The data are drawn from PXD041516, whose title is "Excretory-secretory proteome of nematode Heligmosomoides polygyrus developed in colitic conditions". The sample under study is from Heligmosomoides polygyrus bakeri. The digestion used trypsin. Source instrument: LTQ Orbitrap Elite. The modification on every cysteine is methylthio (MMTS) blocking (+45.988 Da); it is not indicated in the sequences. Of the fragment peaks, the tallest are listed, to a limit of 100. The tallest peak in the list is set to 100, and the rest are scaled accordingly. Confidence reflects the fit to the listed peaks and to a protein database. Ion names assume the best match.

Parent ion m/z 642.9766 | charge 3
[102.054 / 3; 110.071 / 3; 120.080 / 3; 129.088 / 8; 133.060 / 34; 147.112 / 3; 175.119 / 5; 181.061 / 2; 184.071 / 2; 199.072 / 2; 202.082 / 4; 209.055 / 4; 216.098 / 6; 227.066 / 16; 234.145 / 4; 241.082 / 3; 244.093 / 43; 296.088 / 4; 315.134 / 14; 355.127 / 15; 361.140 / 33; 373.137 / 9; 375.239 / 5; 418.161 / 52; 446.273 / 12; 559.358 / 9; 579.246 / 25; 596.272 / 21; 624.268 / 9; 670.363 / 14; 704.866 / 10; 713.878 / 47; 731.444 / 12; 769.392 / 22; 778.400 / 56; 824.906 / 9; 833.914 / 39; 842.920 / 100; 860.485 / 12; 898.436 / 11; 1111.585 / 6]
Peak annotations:
102.05: E immonium
110.07: H immonium
175.12: y(1)
216.10: a(2)
227.07: b(2)-NH3
244.09: b(2)
355.13: b(3)-H2O
373.14: b(3)
375.24: y(3)
446.27: y(4)
559.36: y(5)
704.87: y(13)-NH3++
731.44: y(7)
769.39: y(14)-NH3++
833.91: y(15)-NH3++
860.49: y(8)
1111.59: y(10)
Match: DQEESNLNHETALASLR
Probability correct: 99%
Modifications: none
Precursor error: +0.0 ppm
Cleavages seen: 9 of 16
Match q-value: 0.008
From protein: Myosin-3 (HPBE_LOCUS11362, A0A183FTG3)
Location: 1197-1213
Taxon: Heligmosomoides polygyrus
Stretches of unproven order: D1-Q2, E4-L7, N8-H9, T11-A12, S15-L16